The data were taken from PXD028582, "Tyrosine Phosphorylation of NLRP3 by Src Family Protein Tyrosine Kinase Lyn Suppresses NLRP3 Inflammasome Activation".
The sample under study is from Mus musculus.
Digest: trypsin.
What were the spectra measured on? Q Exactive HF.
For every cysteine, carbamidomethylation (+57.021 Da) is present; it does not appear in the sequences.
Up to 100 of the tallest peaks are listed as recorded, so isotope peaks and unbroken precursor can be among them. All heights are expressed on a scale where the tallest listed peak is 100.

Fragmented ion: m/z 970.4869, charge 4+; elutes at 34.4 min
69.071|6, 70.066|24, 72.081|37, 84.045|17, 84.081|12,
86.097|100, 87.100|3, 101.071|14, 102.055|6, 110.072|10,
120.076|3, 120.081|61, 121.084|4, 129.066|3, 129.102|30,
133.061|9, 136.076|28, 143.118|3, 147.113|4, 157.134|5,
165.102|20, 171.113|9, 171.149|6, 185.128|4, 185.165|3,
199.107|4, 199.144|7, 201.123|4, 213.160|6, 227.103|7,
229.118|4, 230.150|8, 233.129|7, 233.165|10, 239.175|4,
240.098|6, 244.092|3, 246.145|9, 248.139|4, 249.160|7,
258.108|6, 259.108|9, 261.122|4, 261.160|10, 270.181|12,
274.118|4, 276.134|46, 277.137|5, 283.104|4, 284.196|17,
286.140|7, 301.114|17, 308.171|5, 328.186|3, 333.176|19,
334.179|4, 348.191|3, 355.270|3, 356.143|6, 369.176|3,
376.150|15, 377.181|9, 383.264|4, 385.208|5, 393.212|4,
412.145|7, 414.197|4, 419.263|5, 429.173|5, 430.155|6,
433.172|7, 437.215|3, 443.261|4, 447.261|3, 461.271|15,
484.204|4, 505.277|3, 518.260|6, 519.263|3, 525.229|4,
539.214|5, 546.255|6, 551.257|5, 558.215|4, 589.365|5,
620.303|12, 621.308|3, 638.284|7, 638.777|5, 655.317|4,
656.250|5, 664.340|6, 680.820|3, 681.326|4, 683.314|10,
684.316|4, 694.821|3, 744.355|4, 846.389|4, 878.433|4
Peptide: FQTKDPEEQGDIVVALYPYDGIHPDDLSFKKGEK (90%)
Theoretical neutral mass: 3877.9050 Da
Precursor mass error: +3.5 ppm
Intensity explained: 81%
Backbone bonds with an ion: 12 of 33
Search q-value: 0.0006
Protein: Tyrosine-protein kinase Lyn (Lyn, P25911)
Protein positions: 56-89
Species: Mus musculus
Neutral mass: 3877.918 Da
Residues the ladder does not order: F1-Q2, P6-E7, E8-D11, V14-F29, G32-E33
Fragment ions:
* 70.066 = imm(P)
* 72.081 = imm(V)
* 84.045 = imm(E-H2O)
* 84.081 = imm(K-NH3)
* 86.097 = imm(L/I)
* 87.100 = imm(L/I)+i
* 101.071 = imm(Q)
* 102.055 = imm(E)
* 110.072 = imm(H)
* 120.081 = imm(F)
* 121.084 = imm(F)+i
* 129.102 = y1-H2O
* 136.076 = imm(Y)
* 143.118 = internal VA-CO
* 147.113 = y1
* 157.134 = internal AL-CO
* 171.113 = internal VA
* 171.149 = internal VV-CO
* 185.128 = internal AL
* 185.165 = internal IV-CO
* 199.107 = internal PE-CO
* 199.144 = internal VV
* 201.123 = internal LS
* 213.160 = internal IV
* 227.103 = internal PE
* 229.118 = internal DI
* 230.150 = internal TK
* 233.129 = internal YP-CO
* 240.098 = internal EQ-H2O
* 248.139 = a2
* 258.108 = internal EQ
* 259.108 = b2-NH3
* 261.122 = internal YP
* 270.181 = internal VVA
* 276.134 = b2
* 277.137 = b2+i
* 284.196 = internal VAL
* 286.140 = internal GDI
* 301.114 = internal QGD
* 308.171 = internal GIH
* 328.186 = internal DIV
* 333.176 = y3
* 334.179 = y3+i
* 348.191 = internal ALY
* 356.143 = internal PEE
* 376.150 = internal PYD
* 377.181 = b3
* 383.264 = internal IVVA
* 385.208 = internal GDIV
* 414.197 = internal QGDI
* 430.155 = internal EQGD
* 433.172 = internal PYDG
* 443.261 = y4-H2O
* 447.261 = internal VALY
* 461.271 = y4
* 484.204 = internal PEEQ
* 505.277 = b4
* 539.214 = internal YPYD
* 546.255 = internal PYDGI
* 589.365 = y5
* 620.303 = b5
* 621.308 = b5+i
* 638.284 = b11^2
* 656.250 = internal PEEQGD
* 683.314 = internal PYDGIH
* 684.316 = internal PYDGIH+i
* 694.821 = b12^2
* 744.355 = b13^2
* 846.389 = b7